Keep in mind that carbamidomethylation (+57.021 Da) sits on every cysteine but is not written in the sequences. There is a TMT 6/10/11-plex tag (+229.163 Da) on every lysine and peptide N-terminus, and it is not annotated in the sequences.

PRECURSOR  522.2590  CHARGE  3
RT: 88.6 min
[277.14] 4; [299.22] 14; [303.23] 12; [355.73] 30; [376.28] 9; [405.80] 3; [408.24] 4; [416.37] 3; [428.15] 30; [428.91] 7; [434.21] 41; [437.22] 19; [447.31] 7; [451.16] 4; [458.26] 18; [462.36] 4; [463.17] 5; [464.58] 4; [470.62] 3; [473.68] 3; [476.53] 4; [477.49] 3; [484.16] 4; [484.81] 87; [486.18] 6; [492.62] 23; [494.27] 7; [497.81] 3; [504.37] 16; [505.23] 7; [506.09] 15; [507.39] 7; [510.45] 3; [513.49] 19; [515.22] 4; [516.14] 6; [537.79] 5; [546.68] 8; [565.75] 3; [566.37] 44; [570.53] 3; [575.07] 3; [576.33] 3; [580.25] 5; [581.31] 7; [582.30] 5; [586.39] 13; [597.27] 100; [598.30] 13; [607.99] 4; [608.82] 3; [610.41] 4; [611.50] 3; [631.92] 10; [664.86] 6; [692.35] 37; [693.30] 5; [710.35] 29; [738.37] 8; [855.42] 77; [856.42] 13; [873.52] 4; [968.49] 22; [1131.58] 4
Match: FDEAYIYMQR - secure
Elemental formula: C69[13C]4H106N15[15N]O20S | Mass error: -2.7 ppm | Intensity explained: 67% | Bonds covered: 5 of 9 | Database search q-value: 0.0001 | Protein match: Tetratricopeptide repeat protein 19, mitochondrial (TTC19, Q6DKK2) | Residues: 295-304 | Species: Homo sapiens
Assignments:
597.27	y4
484.81	b6^2
855.42	b5
566.37	b7^2
434.21	y3
692.35	b4
428.15	b5^2
355.73	y5^2
710.35	y5
968.49	b6
437.22	y6^2
299.22	y4^2
598.30	y4+i
856.42	b5+i
303.23	y2
631.92	b8^2
580.25	y4-NH3
873.52	y6
1131.58	b7

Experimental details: The biological material was derived from Homo sapiens. Sample conditions: fraction: 5. The protease used was trypsin. Measured on Orbitrap Fusion Lumos (CID). Fragment tolerance: 0.5 m/z.